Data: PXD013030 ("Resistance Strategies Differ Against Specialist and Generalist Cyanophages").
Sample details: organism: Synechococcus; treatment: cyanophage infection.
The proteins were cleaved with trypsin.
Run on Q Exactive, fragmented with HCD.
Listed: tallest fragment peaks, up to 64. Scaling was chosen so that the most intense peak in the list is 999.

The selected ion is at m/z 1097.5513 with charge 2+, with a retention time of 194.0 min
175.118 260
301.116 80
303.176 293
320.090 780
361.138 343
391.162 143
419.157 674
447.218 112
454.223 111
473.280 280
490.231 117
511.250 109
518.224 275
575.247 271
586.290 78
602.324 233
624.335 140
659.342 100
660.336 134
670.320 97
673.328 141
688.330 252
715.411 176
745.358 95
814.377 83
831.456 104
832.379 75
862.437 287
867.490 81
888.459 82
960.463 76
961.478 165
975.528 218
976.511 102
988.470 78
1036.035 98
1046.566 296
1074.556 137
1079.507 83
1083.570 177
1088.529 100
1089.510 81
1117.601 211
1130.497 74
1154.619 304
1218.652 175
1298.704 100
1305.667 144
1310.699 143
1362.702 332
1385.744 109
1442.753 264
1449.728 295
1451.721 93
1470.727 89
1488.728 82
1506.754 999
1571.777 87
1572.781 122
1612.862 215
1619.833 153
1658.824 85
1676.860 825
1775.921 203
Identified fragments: 175.118 = y1, 303.176 = y3, 320.090 = b3, 391.162 = a4, 419.157 = b4, 473.280 = y5, 490.231 = a5, 511.250 = b6-CH4SO, 518.224 = b5, 575.247 = b6, 602.324 = y6, 624.335 = b7-CH4SO, 660.336 = a7, 670.320 = b7-H2O, 688.330 = b7, 715.411 = y7, 745.358 = b8, 814.377 = b9-H2O, 832.379 = b9, 862.437 = y8, 888.459 = y19^2, 975.528 = y9, 1046.566 = y10, 1088.529 = precursor-H2O^2, 1117.601 = y11, 1130.497 = b13-H2O, 1218.652 = y12, 1298.704 = y14-CH4SO, 1305.667 = y13, 1362.702 = y14, 1442.753 = y16-CH4SO, 1449.728 = y15, 1488.728 = y16-H2O, 1506.754 = y16, 1612.862 = y18-CH4SO, 1619.833 = y17, 1658.824 = y18-H2O, 1676.860 = y18, 1775.921 = y19
ID: DGM[+15.9949]VVGLGSGSTAALM[+15.9949]IEGLGAR
Probability: 90%
Lower-ranked matches: none
Elemental formula: C90H156N26O33S2
Precursor mass error: +5.1 ppm
Share of listed intensity explained: 76%
Backbone bonds with an ion: 18 of 22
Neutral mass: 2193.088 Da